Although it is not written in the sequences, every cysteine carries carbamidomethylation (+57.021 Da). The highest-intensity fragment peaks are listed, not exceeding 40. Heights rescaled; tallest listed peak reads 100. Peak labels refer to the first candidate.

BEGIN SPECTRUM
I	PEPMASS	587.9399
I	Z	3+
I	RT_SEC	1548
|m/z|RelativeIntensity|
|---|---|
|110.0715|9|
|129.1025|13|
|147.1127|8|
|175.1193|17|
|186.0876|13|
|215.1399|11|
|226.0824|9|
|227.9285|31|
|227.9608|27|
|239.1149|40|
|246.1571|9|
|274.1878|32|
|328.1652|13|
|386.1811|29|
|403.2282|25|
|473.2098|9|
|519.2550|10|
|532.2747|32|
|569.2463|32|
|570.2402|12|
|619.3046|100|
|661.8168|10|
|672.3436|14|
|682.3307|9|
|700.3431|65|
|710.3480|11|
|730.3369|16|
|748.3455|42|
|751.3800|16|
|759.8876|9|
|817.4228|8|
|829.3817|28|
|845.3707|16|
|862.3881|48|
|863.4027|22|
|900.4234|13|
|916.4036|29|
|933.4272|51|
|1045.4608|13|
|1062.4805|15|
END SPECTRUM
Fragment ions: Imm-H (110.0715) | y1 (175.1193) | internal AN (186.0876) | b2 (239.1149) | y2 (274.1878) | b3 (386.1811) | y3 (403.2282) | b4 (473.2098) | y4 (532.2747) | b5-H2O (569.2463) | b5-NH3 (570.2402) | y5 (619.3046) | a6 (672.3436) | b6-H2O (682.3307) | b6 (700.3431) | y6-H2O (730.3369) | y6 (748.3455) | b7 (829.3817) | y7-NH3 (845.3707) | y7 (862.3881) | b8 (900.4234) | y8-NH3 (916.4036) | y8 (933.4272) | y9-NH3 (1045.4608) | y9 (1062.4805)
Ranked matches:
#1 THFSNIEANESEEVR, probability 99%
Theoretical neutral mass: 1760.7966 Da | Mass error: +0.7 ppm | Share of listed intensity explained: 77% | Bonds covered: 12 of 14 | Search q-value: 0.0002 | Order taken from the database: T1-H2, N5-I6

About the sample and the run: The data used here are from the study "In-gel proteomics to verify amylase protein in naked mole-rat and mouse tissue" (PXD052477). The study covers Mus musculus and Heterocephalus glaber. Conditions of this sample: extract: in-gel tryptic digest. The digestion used trypsin. Recorded with HCD fragmentation (instrument: Orbitrap Exploris 480).